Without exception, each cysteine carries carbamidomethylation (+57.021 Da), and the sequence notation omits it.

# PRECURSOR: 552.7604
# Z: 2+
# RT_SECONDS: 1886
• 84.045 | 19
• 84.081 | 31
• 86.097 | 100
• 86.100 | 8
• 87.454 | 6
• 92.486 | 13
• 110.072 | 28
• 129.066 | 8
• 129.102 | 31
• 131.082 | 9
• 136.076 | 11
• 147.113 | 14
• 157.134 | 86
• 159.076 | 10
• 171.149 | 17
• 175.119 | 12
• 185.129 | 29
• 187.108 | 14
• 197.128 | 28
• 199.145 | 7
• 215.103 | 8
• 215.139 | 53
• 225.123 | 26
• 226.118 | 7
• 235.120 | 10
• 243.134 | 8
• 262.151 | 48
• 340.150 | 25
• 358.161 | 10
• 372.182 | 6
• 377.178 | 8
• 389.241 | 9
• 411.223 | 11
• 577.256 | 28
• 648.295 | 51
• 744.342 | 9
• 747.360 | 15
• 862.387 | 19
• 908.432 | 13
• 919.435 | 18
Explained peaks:
- 175.119: y(1)
- 262.151: y(2)
- 377.178: y(3)
- 577.256: y(5)
- 648.295: y(6)
- 747.360: y(7)
- 862.387: y(8)
- 243.134: b(2)
- 358.161: b(3)
- 225.123: b(2)-18
- 340.150: b(3)-18
- 215.139: a(2)
- 187.108: int(DV-28)
- 215.103: int(DV)
- 84.045: immonium E-18
- 86.097: immonium L/I
Interpretation: EIDVAAEDSR
ID confidence: 99%
Molecular formula: C44H73N13O20
Monoisotopic mass: 1103.5095 Da
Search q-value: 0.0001
Protein match: Inter-alpha-trypsin inhibitor heavy chain 3b, tandem duplicate 1 (LOC127372346, A0A8P4KPX1)
Position in protein: 813-822
Neutral mass: 1103.506 Da
Order not shown by the fragments: E1-I2, A6-E7

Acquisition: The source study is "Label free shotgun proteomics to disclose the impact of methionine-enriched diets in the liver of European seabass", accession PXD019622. The biological material was derived from Dicentrarchus labrax. Experimental condition: material: liver; time: 85 days of feeding. Proteins were cut into peptides with trypsin. Instrument for these spectra: Q Exactive.